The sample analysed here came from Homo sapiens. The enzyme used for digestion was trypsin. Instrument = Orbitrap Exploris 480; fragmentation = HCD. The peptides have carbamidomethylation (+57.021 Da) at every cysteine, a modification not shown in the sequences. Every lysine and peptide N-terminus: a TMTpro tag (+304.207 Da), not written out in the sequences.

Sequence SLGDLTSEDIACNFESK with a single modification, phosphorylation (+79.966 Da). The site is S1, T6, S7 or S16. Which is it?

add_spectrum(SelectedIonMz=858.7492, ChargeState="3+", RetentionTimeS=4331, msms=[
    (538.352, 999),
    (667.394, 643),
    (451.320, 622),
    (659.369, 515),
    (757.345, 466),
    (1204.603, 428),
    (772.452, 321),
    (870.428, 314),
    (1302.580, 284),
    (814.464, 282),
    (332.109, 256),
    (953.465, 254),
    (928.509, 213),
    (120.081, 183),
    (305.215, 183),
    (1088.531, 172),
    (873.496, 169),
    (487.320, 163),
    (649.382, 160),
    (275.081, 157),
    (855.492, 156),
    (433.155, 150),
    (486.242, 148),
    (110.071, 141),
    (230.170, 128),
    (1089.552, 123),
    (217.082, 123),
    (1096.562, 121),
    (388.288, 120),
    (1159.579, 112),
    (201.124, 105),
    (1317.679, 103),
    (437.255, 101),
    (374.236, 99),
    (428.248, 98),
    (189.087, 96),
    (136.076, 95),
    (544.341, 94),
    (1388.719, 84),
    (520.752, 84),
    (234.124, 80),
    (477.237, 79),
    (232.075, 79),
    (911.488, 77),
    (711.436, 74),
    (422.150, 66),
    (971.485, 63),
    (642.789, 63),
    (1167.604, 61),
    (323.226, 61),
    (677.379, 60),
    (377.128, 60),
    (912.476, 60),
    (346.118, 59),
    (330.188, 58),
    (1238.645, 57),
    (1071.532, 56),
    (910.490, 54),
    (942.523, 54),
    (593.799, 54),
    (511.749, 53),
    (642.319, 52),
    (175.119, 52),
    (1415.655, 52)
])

S1 bears the modification, and the peptide is S[Phospho]LGDLTSEDIACNFESK. ion(s): b3 at 642.319, b4 at 757.345 and b5 at 870.428 | fits: S1 | does not fit: T6. It is S1, and not S7, that fits b4 at 757.345, b5 at 870.428 and b6 at 971.485. A modification at S1 accounts for y2 at 538.352, y3 at 667.394 and b4 at 757.345, whereas one at S16 does not.

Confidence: confident
Fragment annotation: 120.081 imm. F, 189.087 TS internal, 217.082 SE internal, 232.075 AC internal, 275.081 CN internal, 305.215 intact tag, 332.109 SED internal, 346.118 ACN internal, 422.150 CNF internal, 433.155 TSED internal, 451.320 y1, 487.320 b2-H3PO4, 538.352 y2, 544.341 b3-H3PO4, 642.319 b3, 649.382 y3-H2O, 659.369 b4-H3PO4, 667.394 y3, 757.345 b4, 772.452 b5-H3PO4, 814.464 y4, 870.428 b5, 873.496 b6-H3PO4, 910.490 y5-H2O, 911.488 y5-NH3, 928.509 y5, 953.465 b6-H2O, 971.485 b6, 1088.531 y6, 1159.579 y7, 1204.603 b9-H3PO4, 1302.580 b9, 1317.679 b10-H3PO4, 1388.719 b11-H3PO4, 1415.655 b10